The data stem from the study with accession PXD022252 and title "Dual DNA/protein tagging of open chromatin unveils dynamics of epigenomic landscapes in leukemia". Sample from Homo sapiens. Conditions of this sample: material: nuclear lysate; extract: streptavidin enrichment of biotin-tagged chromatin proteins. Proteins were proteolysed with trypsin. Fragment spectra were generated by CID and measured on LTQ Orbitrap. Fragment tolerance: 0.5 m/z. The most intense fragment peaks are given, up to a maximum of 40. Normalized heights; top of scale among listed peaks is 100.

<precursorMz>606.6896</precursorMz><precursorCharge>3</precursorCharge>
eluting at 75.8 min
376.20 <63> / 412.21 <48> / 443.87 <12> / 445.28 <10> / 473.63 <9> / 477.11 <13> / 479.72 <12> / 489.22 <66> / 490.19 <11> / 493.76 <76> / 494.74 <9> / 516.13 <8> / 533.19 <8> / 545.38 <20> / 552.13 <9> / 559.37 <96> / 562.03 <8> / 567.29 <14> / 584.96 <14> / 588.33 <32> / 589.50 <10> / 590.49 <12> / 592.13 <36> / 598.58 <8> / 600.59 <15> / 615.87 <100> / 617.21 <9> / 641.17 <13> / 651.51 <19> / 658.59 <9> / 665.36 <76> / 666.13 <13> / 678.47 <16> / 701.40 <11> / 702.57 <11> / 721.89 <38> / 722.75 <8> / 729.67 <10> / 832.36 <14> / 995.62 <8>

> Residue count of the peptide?
It contains 11 residues.

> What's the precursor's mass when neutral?
1817.047 Da, calculated as (m/z − 1.00728) × 3.

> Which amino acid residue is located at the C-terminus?
Lysine [K].

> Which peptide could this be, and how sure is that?
(tmt)-VDLEHYMLVLK(tmt)
Posterior probability: 0.99

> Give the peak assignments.
376.20 y1 +K(tmt) | 489.22 y2 +L | 588.33 y3 +V | 701.40 y4 +L | 832.36 y5 +M | 995.62 y6 +Y | 567.29 y7^2+ +H | 412.21 b5^2+ | 493.76 b6^2+ +Y | 559.37 b7^2+ +M | 615.87 b8^2+ +L | 665.36 b9^2+ +V | 721.89 b10^2+ +L | 600.59 p-H2O^3+ | 490.19 y2 13C | 589.50 y3 13C

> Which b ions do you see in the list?
b5, b6, b7, b8, b9 and b10.

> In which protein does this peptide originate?
Protein FAM118A (FAM118A, Q9NWS6), residues 255 to 265.

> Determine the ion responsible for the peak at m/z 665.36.
The peak at m/z 665.36 is b9^2+: the first 9 residues (VDLEHYMLV), charge 2+.

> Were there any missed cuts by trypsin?
It has none.